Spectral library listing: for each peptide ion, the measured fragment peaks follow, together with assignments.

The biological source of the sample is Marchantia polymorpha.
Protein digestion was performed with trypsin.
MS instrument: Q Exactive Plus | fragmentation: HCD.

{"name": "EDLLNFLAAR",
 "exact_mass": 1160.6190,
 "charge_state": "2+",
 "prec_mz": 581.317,
 "mass_to_charge": [102.055,120.080,136.075,159.112,175.118,181.060,187.107,199.070,199.179,217.081,227.065,227.174,228.134,245.075,246.155,262.117,294.142,312.154,317.192,330.167,340.148,358.159,375.198,407.227,425.238,430.275,453.229,466.230,577.343,674.357,680.334,691.385,702.353,714.346,787.440,804.468,815.431,917.554,992.505,1032.573],
 "abundance": [0.06,0.07,0.04,0.12,0.17,0.05,0.06,0.09,0.08,0.08,0.11,0.03,0.05,0.44,0.10,0.04,0.06,0.08,0.23,0.03,0.13,0.21,0.06,0.03,0.06,0.28,0.06,0.03,0.39,0.11,0.08,1.00,0.06,0.05,0.05,0.44,0.03,0.17,0.03,0.04],
 "ann": ["a1","imm(F)","","","y1","","","","int(LL-CO)","a2","b2-H2O","int(LL)","int(LN)","b2","y2","int(NF)","","","y3","a3","b3-H2O","b3","int(LNF)","","","y4","b4-H2O","","y5","y6-NH3","","y6","","b6-H2O","y7-NH3","y7","","y8","","y9"]}
Reliability: confident, 99%